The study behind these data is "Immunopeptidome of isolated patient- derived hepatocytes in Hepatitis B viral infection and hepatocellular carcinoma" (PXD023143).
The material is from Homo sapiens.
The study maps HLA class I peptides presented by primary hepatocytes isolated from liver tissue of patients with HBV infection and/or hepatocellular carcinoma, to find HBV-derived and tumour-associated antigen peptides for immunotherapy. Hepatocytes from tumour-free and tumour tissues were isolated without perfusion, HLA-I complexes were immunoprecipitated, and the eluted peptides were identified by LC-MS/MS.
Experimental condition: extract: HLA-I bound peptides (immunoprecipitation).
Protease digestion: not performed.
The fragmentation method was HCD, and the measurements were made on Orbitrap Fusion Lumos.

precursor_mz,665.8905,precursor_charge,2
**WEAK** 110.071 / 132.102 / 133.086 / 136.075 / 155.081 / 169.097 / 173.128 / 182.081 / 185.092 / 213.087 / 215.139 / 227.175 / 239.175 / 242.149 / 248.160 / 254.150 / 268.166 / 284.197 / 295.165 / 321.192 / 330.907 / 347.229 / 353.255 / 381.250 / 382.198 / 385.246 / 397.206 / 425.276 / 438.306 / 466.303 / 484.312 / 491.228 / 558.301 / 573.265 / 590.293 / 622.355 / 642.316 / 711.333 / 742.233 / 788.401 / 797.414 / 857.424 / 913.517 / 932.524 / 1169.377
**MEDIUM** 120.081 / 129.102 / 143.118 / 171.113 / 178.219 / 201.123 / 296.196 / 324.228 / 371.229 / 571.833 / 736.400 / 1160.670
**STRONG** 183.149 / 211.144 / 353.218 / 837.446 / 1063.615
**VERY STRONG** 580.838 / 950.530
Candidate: GIPLLTNFQVTK
Certainty: very high, 99%
Other contenders: -
Mass error: +0.6 ppm | Bond coverage: 8 of 11 | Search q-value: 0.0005 | Species: Homo sapiens
Identified fragments: 120.081 -> imm F, 129.102 -> y1-H2O, 143.118 -> a2, 171.113 -> b2, 173.128 -> internal VT-CO, 183.149 -> internal IP-CO, 201.123 -> internal VT, 211.144 -> internal IP, 215.139 -> internal LT, 227.175 -> internal LL, 248.160 -> y2, 268.166 -> b3, 324.228 -> internal IPL, 347.229 -> y3, 353.255 -> a4, 381.250 -> b4, 425.276 -> internal PLLT, 491.228 -> internal TNFQ, 571.833 -> y10-H2O²⁺, 580.838 -> y10²⁺, 622.355 -> y5, 736.400 -> y6, 837.446 -> y7, 932.524 -> y8-H2O, 950.530 -> y8, 1063.615 -> y9, 1160.670 -> y10